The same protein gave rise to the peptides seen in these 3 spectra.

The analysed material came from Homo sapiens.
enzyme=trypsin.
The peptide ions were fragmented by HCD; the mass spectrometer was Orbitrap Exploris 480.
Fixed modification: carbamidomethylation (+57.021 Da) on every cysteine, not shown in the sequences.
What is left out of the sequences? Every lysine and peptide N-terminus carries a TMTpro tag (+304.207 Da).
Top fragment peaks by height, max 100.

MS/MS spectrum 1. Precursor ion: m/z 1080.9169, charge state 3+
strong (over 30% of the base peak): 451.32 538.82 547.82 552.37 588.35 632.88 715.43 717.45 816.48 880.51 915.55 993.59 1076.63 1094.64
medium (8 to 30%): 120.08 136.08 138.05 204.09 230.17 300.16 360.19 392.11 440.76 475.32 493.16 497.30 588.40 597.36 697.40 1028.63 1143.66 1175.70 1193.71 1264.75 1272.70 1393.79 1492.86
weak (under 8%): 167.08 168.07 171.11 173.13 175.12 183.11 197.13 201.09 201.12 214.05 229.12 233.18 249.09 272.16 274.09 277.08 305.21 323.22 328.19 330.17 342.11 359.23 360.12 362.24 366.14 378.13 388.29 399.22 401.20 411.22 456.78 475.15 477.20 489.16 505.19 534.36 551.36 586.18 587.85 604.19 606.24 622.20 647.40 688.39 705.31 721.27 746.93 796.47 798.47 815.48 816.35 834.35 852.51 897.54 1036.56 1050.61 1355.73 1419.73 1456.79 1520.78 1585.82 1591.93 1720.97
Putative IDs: {"GILEYLTVAEVVETM(ox)EDLVTYTK": "99%"}
Interpreted peaks: {"immonium Y": 136.08, "VA internal": 171.11, "TV-CO internal": 173.13, "TV-H2O internal": 183.11, "AE internal": 201.09, "TV internal": 201.12, "EV internal": 229.12, "TM(ox) internal": 249.09, "TVA internal": 272.16, "M(ox)E internal": 277.08, "VAE internal": 300.16, "intact tag": 305.21, "EVV internal": 328.19, "VET internal": 330.17, "ETM(ox)-H2O internal": 360.12, "b1": 362.24, "ETM(ox) internal": 378.13, "M(ox)ED internal": 392.11, "VAEV internal": 399.22, "TVAE internal": 401.20, "y1": 451.32, "b2": 475.32, "VETM(ox) internal": 477.20, "TM(ox)ED internal": 493.16, "M(ox)EDL internal": 505.19, "y2-H2O": 534.36, "y2": 552.37, "b3": 588.40, "y3": 715.43, "b4": 717.45, "y4-H2O": 798.47, "y4": 816.48, "a5": 852.51, "b5": 880.51, "y5-H2O": 897.54, "y5": 915.55, "b6": 993.59, "y6": 1028.63, "b7-H2O": 1076.63, "b7": 1094.64, "y7": 1143.66, "b8-H2O": 1175.70, "b8": 1193.71, "b9": 1264.75, "y8": 1272.70, "y9-CH4SO": 1355.73, "b10": 1393.79, "y9": 1419.73, "y10-CH4SO": 1456.79, "b11": 1492.86, "y10": 1520.78, "y11-CH4SO": 1585.82, "b12": 1591.93, "b13": 1720.97}

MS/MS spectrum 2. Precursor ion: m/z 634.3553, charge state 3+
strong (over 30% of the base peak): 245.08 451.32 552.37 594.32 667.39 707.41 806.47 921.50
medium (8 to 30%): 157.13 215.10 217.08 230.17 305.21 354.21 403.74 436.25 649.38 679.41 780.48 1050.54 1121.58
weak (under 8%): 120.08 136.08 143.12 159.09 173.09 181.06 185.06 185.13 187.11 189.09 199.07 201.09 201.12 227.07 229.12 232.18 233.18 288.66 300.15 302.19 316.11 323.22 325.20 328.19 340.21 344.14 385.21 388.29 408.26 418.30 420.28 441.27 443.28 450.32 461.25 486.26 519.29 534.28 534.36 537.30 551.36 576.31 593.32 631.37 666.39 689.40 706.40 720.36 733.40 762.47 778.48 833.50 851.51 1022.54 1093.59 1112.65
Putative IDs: {"MTGLVDEAIDTK": "99%"}
Interpreted peaks: {"AI-CO internal": 157.13, "EA-CO internal": 173.09, "AI internal": 185.13, "VD-CO internal": 187.11, "DT-CO internal": 189.09, "DT-H2O internal": 199.07, "EA internal": 201.09, "ID-CO internal": 201.12, "VD internal": 215.10, "DT internal": 217.08, "DE-H2O internal": 227.07, "ID internal": 229.12, "DE internal": 245.08, "AID internal": 300.15, "intact tag": 305.21, "DEA internal": 316.11, "y3-H2O++": 325.20, "LVD internal": 328.19, "VDE internal": 344.14, "GLVD internal": 385.21, "a1": 408.26, "b1": 436.25, "y1": 451.32, "b2-H2O": 519.29, "y2-H2O": 534.36, "b2": 537.30, "y2": 552.37, "b3-H2O": 576.31, "b3": 594.32, "y3-H2O": 649.38, "y3": 667.39, "a4": 679.41, "b4-H2O": 689.40, "b4": 707.41, "y11++": 733.40, "y4-H2O": 762.47, "a5": 778.48, "y4": 780.48, "b5": 806.47, "y5-H2O": 833.50, "y5": 851.51, "b6": 921.50, "a7": 1022.54, "b7": 1050.54, "a8": 1093.59, "b8": 1121.58}

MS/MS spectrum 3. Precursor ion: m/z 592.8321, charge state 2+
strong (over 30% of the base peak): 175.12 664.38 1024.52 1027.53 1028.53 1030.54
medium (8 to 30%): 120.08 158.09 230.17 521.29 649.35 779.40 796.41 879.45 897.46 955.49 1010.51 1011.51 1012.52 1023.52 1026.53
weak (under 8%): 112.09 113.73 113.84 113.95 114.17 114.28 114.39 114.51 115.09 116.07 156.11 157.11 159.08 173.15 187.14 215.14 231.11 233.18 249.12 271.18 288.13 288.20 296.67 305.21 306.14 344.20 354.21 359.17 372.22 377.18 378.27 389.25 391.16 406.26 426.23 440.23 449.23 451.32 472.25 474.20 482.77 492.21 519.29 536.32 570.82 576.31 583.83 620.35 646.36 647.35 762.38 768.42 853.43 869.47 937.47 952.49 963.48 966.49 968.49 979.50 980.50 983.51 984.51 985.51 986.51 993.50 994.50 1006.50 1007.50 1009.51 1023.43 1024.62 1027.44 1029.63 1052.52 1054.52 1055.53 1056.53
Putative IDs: {"TDAGFTLR": "99%"}
Interpreted peaks: {"immonium R-NH3": 112.09, "immonium F": 120.08, "y1-H2O": 157.11, "y1-NH3": 158.09, "y1": 175.12, "y2-NH3": 271.18, "GFT-H2O internal": 288.13, "y2": 288.20, "intact tag": 305.21, "GFT internal": 306.14, "y3-NH3": 372.22, "AGFT internal": 377.18, "a1": 378.27, "y3": 389.25, "DAGF internal": 391.16, "b1": 406.26, "y4-NH3": 519.29, "b2": 521.29, "y4": 536.32, "y5-NH3": 576.31, "precursor-H2O++": 583.83, "y6-H2O": 646.36, "y6-NH3": 647.35, "b4": 649.35, "y6": 664.38, "y7-NH3": 762.38, "a5": 768.42, "y7": 779.40, "b5": 796.41, "a6": 869.47, "b6-H2O": 879.45, "b6": 897.46}

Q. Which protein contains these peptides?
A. Vinculin (VCL, P18206).

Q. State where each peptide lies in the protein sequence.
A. GILEYLTVAEVVETMEDLVTYTK (140-162), MTGLVDEAIDTK (709-720), TDAGFTLR (1118-1125).

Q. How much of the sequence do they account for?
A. Together they cover 43 out of 1134 residues (4%).